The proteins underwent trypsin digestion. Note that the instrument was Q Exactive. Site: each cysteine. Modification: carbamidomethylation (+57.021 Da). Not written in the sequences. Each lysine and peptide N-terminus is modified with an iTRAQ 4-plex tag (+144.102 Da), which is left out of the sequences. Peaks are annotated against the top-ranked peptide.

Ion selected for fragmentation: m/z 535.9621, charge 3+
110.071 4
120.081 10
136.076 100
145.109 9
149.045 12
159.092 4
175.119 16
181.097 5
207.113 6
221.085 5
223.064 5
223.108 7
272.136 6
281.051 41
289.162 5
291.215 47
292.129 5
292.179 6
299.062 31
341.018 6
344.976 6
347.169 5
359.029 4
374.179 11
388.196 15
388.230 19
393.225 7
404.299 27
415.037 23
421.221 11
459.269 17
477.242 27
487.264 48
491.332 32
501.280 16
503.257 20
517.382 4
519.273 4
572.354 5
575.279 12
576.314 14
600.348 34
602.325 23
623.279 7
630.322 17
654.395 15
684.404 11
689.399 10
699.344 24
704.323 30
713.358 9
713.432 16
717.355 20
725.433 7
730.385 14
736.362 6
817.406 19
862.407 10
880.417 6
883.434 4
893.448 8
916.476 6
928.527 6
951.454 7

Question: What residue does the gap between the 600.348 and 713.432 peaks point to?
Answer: With a residue mass of 113.084, leucine or isoleucine (L/I) matches the gap of 113.084.

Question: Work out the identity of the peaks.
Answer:
mz,ion
175.119,y1 +R
289.162,y2 +N
388.230,y3 +V
503.257,y4 +D
602.325,y5 +V
730.385,y6 +Q
893.448,y7 +Y
374.179,b2 +DN
487.264,b3 +L
600.348,b4 +I
713.432,b5 +L
272.136,y2-NH3
713.358,y6-NH3
459.269,a3
572.354,a4
136.076,imm(Y)
145.109,intact tag

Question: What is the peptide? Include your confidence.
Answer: DNLILYQVDVNR, confident